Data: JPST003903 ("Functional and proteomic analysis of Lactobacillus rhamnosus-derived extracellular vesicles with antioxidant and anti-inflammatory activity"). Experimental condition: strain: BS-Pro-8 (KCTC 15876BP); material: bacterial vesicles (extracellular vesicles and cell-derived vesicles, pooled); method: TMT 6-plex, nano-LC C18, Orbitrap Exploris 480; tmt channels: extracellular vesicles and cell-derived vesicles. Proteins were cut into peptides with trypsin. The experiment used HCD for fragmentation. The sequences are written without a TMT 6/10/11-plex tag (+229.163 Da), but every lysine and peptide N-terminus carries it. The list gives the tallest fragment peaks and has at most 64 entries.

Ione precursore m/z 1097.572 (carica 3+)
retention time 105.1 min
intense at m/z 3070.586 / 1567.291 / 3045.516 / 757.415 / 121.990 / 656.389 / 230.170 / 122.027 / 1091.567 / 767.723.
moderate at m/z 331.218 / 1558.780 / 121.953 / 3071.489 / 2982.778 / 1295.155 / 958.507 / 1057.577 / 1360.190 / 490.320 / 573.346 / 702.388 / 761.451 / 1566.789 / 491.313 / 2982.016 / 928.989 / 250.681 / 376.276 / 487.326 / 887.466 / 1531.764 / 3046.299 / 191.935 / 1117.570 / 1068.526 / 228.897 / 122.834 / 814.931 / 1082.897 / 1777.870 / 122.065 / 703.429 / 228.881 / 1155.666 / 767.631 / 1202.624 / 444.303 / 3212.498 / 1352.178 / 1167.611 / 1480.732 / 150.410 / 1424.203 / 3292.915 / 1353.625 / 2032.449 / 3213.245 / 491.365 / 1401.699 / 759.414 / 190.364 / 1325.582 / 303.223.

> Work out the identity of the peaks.
376.276,y(1)
490.320,y(2)
703.429,y(4)
1155.666,y(9)
656.389,y(10)++
757.415,y(12)++
814.931,y(13)++
928.989,y(15)++
1117.570,y(18)++
1202.624,y(20)++
1295.155,y(22)++
1424.203,y(24)++
1480.732,y(25)++
331.218,b(1)
444.303,b(2)
573.346,b(3)
702.388,b(4)
759.414,b(5)
887.466,b(6)
958.507,b(7)
1057.577,b(8)
1777.870,b(14)
1068.526,b(17)++
303.223,a(1)
1091.567,precursor-H2O+++
230.170,tag ion

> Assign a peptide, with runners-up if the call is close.
TLEEGQAVTFEVEDSDRGPQAVNVNK
Posterior probability: 0.99
Alternative assignments: none in contention

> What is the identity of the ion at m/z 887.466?
m/z 887.466 is assigned as b(6), that is, the first 6 residues (TLEEGQ), charge 1+.